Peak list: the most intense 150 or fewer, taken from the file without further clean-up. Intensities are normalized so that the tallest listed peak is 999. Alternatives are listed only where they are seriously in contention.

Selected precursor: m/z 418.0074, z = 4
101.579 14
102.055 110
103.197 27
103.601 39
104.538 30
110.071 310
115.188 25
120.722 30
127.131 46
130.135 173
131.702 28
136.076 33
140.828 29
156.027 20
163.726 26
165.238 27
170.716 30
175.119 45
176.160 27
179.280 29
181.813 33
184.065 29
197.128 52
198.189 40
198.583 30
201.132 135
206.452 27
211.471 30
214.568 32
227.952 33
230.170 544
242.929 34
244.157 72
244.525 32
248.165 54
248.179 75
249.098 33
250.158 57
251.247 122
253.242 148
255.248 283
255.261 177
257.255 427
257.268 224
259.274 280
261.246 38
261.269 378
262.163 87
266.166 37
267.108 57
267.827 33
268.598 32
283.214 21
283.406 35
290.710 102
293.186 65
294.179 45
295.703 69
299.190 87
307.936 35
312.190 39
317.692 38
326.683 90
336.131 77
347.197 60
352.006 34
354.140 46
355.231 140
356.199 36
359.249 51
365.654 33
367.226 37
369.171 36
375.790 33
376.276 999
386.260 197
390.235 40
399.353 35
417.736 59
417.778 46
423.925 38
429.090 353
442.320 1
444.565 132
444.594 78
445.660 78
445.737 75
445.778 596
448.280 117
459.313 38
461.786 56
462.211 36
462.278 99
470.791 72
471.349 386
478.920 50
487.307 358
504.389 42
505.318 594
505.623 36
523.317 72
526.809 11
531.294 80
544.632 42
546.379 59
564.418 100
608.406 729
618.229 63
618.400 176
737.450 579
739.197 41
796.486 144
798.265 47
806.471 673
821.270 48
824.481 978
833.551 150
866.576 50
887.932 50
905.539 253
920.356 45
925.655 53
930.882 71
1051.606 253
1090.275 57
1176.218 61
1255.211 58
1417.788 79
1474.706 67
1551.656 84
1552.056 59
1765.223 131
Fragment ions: Imm-E at 102.06; Imm-H at 110.07; reporter at 127.13; reporter at 130.14; cleaved tag at 230.17; y2-H2O(2+) at 244.16; internal-HE-H2O at 249.10; internal-HE at 267.11; b3-H2O(2+) at 295.70; internal-HES-H2O at 336.13; internal-HES at 354.14; y1-NH3 at 359.25; y1 at 376.28; b6(2+) at 462.28; b2 at 471.35; y2-H2O at 487.31; y2 at 505.32; b3 at 608.41; y3 at 618.40; b4 at 737.45; a5 at 796.49; b5-H2O at 806.47; b5 at 824.48; b6-H2O at 905.54; b7 at 1051.61
Proposed sequence: LK[TMT6plex]HESVQLEK[TMT6plex]
Posterior probability: 0.99
Modified residues: a TMT 6/10/11-plex tag on K2 and a TMT 6/10/11-plex tag on K10
Monoisotopic mass: 1667.9976 Da
From protein: VWFD domain-containing protein (A0A3Q2DQU0)
Species: Cyprinodon variegatus
Measured neutral mass: 1668.000 Da
Order taken from the database: L1-K2

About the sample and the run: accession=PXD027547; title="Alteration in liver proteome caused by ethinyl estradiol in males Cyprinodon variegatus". The origin of the sample is Cyprinodon variegatus. Sample details: run type: fraction series; material: liver; sex: male; TMT mix: 5 ethinyl estradiol 100 ng/L pools and 5 solvent control (DMSO) pools; time: 7 days exposure. Protease: trypsin. The experiment used LTQ Orbitrap Elite as its mass spectrometer.